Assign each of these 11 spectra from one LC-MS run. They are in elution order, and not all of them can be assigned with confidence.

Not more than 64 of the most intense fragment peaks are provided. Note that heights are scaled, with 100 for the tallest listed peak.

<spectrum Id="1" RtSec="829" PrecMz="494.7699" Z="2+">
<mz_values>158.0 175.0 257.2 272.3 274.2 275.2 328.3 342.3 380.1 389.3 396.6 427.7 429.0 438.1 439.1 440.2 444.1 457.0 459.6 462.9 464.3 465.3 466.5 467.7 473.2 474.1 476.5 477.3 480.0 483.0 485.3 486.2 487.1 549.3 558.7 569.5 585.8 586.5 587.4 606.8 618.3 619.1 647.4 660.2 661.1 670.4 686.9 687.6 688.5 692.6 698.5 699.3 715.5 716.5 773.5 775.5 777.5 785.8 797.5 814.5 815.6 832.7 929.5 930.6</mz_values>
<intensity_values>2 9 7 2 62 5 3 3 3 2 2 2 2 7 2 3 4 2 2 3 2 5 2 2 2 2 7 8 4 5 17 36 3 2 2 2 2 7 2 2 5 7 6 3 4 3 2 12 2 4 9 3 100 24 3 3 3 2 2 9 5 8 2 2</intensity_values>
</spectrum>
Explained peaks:
175.0	y1 +R
274.2	y2 +V
647.4	y5 +PFE
775.5	y6 +Q
832.7	y7 +G
342.3	b3 +RGQ
586.5	b5 +PF
715.5	b6 +E
814.5	b7 +V
257.2	y2-NH3
698.5	b6-NH3
486.2	prec-H2O^2+
587.4	b5 isotope
699.3	b6-NH3 isotope
716.5	b6 isotope
815.6	b7 isotope
Proposed peptide: RGQPFEVR (very likely, 95%)
PTMs: none; Monoisotopic mass: 987.5250 Da; Cleavages seen: 6 of 7; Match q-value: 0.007; Residues the ladder does not order: P4-F5

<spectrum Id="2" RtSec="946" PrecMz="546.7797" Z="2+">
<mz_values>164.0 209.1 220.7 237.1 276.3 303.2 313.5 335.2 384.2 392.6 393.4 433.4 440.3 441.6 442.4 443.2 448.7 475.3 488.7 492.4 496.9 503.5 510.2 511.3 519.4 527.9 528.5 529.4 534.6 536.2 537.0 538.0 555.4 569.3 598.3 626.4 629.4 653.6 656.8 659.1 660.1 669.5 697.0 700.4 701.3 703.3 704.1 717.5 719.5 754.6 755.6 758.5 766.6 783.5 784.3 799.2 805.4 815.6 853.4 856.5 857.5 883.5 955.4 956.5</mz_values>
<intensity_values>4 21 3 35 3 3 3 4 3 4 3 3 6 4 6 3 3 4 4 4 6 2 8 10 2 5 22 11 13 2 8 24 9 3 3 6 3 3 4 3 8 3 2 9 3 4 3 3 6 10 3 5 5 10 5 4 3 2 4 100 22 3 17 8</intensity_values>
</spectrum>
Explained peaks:
335.2	y3 +TSK
569.3	y5 +AY
700.4	y6 +M
856.5	y8 +GV
955.4	y9 +V
237.1	b2 +HV
758.5	b7
209.1	a2
538.0	prec-H2O^2+
701.3	y6 isotope
857.5	y8 isotope
956.5	y9 isotope
Proposed peptide: HVGVMAYTSK (very likely, 90%)
PTMs: none; Monoisotopic mass: 1091.5434 Da; Cleavages seen: 5 of 9; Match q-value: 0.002; Residues the ladder does not order: G3-V4, A6-Y7, T8-K10

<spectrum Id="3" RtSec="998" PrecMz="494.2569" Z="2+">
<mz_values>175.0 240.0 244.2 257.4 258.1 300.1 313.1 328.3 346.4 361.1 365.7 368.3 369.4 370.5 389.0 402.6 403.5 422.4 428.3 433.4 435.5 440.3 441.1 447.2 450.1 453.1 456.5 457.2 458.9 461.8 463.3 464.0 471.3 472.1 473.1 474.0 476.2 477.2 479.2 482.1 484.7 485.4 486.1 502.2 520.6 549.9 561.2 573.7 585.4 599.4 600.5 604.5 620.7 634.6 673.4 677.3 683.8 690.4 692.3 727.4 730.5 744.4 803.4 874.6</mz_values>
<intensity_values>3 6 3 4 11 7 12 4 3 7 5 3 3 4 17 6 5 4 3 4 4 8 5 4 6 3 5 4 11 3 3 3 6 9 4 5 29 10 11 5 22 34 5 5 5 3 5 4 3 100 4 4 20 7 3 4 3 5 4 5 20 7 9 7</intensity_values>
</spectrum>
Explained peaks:
175.0	y1 +R
599.4	y6
730.5	y7 +M
458.9	y9^2+ +SV
258.1	b3 +ASV
389.0	b4 +M
585.4	b6 +PV
485.4	prec-H2O^2+
600.5	y6 isotope
Proposed peptide: ASVMPVGNGR (very likely, 95%)
PTMs: none; Monoisotopic mass: 986.4967 Da; Cleavages seen: 5 of 9; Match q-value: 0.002; Residues the ladder does not order: S2-V3, P5-V6, G7-G9

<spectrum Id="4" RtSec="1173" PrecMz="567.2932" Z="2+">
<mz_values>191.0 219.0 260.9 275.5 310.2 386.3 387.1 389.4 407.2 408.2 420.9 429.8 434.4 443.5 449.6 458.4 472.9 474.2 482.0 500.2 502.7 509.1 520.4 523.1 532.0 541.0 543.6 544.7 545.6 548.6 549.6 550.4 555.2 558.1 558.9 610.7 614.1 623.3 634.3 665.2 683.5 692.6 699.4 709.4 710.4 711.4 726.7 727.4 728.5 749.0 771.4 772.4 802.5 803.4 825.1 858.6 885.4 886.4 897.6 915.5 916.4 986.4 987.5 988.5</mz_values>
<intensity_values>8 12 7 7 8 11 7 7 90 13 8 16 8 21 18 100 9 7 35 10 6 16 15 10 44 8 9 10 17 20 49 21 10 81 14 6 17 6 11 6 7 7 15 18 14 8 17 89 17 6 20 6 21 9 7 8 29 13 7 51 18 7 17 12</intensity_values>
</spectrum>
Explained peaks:
310.2	y2 +YK
407.2	y3 +P
520.4	y4 +I
634.3	y5 +N
771.4	y6 +H
386.3	y6^2+
858.6	y7 +S
429.8	y7^2+
915.5	y8 +G
458.4	y8^2+
532.0	y9^2+ +F
219.0	b2 +AF
500.2	b5 +GSH
727.4	b7 +NI
987.5	b9 +PY
420.9	y7-H2O^2+
897.6	y8-H2O
709.4	b7-H2O
191.0	a2
558.1	prec-H2O^2+
408.2	y3 isotope
728.5	b7 isotope
772.4	y6 isotope
916.4	y8 isotope
988.5	b9 isotope
Proposed peptide: AFGSHNIPYK (near certain, 99%)
PTMs: none; Monoisotopic mass: 1132.5665 Da; Cleavages seen: 9 of 9; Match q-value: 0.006; Residues the ladder does not order: none

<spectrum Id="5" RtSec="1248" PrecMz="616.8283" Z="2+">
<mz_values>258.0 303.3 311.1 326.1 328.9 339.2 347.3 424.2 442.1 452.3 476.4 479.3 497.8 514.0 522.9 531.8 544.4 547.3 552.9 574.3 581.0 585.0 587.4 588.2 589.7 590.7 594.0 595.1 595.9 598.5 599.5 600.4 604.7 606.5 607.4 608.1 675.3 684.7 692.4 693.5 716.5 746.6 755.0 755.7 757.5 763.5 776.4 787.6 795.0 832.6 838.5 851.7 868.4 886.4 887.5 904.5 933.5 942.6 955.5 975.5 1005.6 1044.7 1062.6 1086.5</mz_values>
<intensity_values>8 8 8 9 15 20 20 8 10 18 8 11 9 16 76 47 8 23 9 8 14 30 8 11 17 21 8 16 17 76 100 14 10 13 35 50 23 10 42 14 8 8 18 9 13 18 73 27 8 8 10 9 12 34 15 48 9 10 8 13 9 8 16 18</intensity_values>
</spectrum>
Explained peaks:
347.3	y3 +SLK
476.4	y4 +E
547.3	y5 +A
675.3	y6 +Q
776.4	y7 +T
904.5	y8 +Q
975.5	y9 +A
1062.6	y10 +S
531.8	y10^2+
757.5	b8
886.4	b9 +E
1086.5	b11 +SL
311.1	b4-H2O
868.4	b9-H2O
955.5	b10-H2O
608.1	prec-H2O^2+
887.5	b9 isotope
Proposed peptide: GLSAQTQAESLK (near certain, 99%)
PTMs: none; Monoisotopic mass: 1231.6408 Da; Cleavages seen: 9 of 11; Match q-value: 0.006; Residues the ladder does not order: G1-L2, S10-L11

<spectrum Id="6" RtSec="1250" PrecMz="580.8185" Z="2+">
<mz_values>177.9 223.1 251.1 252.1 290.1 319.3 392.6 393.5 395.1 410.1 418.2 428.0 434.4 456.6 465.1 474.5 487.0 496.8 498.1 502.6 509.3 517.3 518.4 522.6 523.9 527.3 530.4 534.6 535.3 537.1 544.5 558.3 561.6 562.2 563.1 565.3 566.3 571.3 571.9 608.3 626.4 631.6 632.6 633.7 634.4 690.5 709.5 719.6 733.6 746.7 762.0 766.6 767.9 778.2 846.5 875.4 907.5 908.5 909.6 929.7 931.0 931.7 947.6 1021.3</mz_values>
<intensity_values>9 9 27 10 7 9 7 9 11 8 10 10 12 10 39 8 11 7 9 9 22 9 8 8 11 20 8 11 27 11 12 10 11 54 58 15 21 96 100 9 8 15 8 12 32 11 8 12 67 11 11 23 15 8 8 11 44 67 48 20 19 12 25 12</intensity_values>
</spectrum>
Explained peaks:
319.3	y3 +GSR
434.4	y4 +D
535.3	y5 +T
634.4	y6 +V
733.6	y7 +V
846.5	y8 +I
947.6	y9 +T
474.5	y9^2+
527.3	b5
626.4	b6 +V
517.3	y5-H2O
509.3	b5-H2O
709.5	b7-H2O
571.9	prec-H2O^2+
Proposed peptide: VNTIVVTDGSR (near certain, 99%)
PTMs: none; Monoisotopic mass: 1159.6197 Da; Cleavages seen: 7 of 10; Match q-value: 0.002; Residues the ladder does not order: V1-N2, G9-R11

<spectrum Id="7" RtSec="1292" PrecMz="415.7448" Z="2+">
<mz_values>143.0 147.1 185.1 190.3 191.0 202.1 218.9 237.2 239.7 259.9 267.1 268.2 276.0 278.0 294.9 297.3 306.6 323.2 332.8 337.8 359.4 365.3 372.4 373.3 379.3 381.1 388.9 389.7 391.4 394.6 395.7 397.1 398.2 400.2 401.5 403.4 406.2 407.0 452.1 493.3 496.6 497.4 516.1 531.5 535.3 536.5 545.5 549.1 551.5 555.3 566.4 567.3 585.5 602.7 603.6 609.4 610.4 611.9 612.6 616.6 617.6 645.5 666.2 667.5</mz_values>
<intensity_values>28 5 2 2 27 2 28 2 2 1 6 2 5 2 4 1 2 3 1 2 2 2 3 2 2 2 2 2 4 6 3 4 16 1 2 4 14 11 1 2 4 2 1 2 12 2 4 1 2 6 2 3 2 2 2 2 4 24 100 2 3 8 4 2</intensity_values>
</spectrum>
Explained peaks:
147.1	y1 +K
359.4	y3 +LV
555.3	y5 +PV
612.6	y6 +G
218.9	b2 +SM
276.0	b3 +G
567.3	b6-H2O
191.0	a2
Proposed peptide: SMGPVLVK (very likely, 90%)
PTMs: none; Monoisotopic mass: 829.4732 Da; Cleavages seen: 4 of 7; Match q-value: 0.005; Residues the ladder does not order: S1-M2, P4-V5, L6-V7

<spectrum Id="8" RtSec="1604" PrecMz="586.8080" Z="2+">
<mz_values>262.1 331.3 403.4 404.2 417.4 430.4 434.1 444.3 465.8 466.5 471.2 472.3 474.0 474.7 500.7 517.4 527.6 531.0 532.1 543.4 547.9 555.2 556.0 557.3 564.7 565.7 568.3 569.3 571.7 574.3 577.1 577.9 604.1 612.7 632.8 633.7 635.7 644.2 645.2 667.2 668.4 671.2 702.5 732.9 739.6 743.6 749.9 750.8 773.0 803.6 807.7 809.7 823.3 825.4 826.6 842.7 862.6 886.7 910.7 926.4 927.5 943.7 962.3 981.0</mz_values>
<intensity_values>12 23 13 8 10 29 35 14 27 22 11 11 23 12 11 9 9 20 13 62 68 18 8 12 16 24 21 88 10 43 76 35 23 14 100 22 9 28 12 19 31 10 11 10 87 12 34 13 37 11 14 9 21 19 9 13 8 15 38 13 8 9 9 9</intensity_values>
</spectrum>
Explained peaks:
331.3	y3 +GVR
430.4	y4 +V
543.4	y5 +I
739.6	y7 +PV
886.7	y8 +M[+15.9949]
943.7	y9 +G
434.1	b4
743.6	b7 +PVI
825.4	b8-NH3
577.9	prec-H2O^2+
826.6	b8-NH3 isotope
Proposed peptide: DNGM[+15.9949]PVIVGVR (very likely, 85%); else anything else (long shot, 15%)
PTMs: oxidation on M4; Monoisotopic mass: 1171.6019 Da; Cleavages seen: 6 of 10; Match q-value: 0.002; Residues the ladder does not order: D1-N2, P5-V6, G9-R11

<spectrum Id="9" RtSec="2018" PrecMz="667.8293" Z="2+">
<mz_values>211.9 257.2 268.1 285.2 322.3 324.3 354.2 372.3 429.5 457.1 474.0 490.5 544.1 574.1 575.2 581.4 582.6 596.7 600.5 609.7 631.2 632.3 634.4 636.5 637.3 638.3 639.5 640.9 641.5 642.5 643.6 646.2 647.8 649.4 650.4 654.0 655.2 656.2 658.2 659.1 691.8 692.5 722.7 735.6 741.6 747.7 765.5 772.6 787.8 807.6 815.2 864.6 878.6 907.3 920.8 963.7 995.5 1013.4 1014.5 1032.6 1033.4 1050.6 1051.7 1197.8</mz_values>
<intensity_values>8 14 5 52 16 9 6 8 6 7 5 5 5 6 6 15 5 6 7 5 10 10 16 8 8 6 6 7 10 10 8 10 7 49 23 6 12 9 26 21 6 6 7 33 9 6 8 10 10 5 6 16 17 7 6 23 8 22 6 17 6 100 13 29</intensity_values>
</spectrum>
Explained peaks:
322.3	y2 +FR
735.6	y6
864.6	y7 +E
963.7	y8 +V
1050.6	y9 +S
1197.8	y10 +F
285.2	b2 +HF
372.3	b3 +S
600.5	b5 +VE
1013.4	b9
1032.6	y9-H2O
354.2	b3-H2O
639.5	b6-H2O
995.5	b9-H2O
257.2	a2
1014.5	b9 isotope
1033.4	y9-H2O isotope
1051.7	y9 isotope
Proposed peptide: HFSVEGNLEFR (very likely, 90%)
PTMs: none; Monoisotopic mass: 1333.6415 Da; Cleavages seen: 6 of 10; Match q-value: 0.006; Residues the ladder does not order: G6-E9, F10-R11

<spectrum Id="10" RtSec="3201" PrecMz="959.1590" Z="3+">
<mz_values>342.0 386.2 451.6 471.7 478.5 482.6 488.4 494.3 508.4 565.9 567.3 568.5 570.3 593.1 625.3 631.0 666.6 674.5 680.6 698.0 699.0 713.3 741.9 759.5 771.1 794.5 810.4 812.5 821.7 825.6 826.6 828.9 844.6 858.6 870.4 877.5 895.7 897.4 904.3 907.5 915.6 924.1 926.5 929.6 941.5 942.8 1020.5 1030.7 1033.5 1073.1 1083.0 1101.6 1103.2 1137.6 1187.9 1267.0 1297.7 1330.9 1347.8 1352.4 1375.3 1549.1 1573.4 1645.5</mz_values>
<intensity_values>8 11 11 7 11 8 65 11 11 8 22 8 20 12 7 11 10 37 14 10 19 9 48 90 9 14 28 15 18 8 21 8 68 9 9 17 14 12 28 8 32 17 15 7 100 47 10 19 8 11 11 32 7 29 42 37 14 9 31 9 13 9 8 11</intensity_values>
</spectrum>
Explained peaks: none
Proposed peptide: unknown

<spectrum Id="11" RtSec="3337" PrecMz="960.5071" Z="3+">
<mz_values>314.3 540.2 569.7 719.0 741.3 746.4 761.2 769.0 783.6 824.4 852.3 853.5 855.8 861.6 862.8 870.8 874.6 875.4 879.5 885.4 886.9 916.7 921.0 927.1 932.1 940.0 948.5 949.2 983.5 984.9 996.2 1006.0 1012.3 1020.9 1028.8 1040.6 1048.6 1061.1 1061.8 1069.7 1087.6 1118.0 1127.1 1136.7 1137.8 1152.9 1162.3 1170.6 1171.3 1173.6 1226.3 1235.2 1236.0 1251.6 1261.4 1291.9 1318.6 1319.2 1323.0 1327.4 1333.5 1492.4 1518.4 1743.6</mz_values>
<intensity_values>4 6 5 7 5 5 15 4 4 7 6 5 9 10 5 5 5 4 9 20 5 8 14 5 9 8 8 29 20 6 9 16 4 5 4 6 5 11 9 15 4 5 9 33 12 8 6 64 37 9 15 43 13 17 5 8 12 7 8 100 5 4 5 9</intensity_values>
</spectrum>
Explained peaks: none
Proposed peptide: unidentified

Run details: The study examines how salt (NaCl) concentration in the growth medium affects squalene metabolism in the thraustochytrid Thraustochytrium sp. ATCC 26185. Cells grown at 0 and 5 g/L NaCl were harvested at the point of highest specific squalene productivity and compared by fractionated proteomics. Conditions of this sample: organism: Thraustochytrium sp; strain: ATCC 26185; material: cells; treatment: NaCl 0 g/L. The protease here was trypsin. Note that fragmentation was by CID. Fragment tolerance: 0.5 m/z.